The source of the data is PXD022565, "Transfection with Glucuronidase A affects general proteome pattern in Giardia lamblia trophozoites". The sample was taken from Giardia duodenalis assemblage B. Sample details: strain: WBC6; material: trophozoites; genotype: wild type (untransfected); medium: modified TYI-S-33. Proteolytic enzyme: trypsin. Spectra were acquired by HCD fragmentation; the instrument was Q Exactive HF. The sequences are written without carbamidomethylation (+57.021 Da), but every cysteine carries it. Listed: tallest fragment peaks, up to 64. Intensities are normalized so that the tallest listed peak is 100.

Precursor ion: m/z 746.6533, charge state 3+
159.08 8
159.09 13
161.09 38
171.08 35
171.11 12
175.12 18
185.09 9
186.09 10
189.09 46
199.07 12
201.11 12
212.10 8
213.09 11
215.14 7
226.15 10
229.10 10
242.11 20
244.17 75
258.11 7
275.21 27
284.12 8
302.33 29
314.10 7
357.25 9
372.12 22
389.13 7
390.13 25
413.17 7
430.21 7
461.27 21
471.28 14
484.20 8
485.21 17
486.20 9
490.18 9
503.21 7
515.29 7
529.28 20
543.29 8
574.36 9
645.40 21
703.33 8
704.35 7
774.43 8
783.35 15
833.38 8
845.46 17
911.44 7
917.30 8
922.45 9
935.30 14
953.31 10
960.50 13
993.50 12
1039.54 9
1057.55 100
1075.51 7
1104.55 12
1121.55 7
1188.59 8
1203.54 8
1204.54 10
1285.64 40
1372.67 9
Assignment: TSADDSECSPMPDAEAIADKK
Confidence: confident, 99%
Elemental formula: C89H144N24O39S2
Calculated monoisotopic mass: 2236.9464 Da
Precursor error: -3.7 ppm
Residues whose order the peaks leave open: T1-S2, A3-D5, S6-C8, A18-D19
Fragment ions: {"int SA": 159.08, "a2": 161.09, "b2-18": 171.08, "int SP": 185.09, "b2": 189.09, "int PM-28": 201.11, "int PD": 213.09, "int PM": 229.10, "b3-18": 242.11, "y2": 275.21, "int PDA": 284.12, "int SADD": 389.13, "y4": 461.27, "int PDAEA": 484.20, "b5": 490.18, "y10(2+)": 529.28, "y5": 574.36, "y6": 645.40, "y7": 774.43, "y8": 845.46, "b9-18": 935.30, "b9": 953.31, "y9": 960.50, "y10-18": 1039.54, "y10": 1057.55, "y11": 1188.59, "y12": 1285.64, "y13": 1372.67}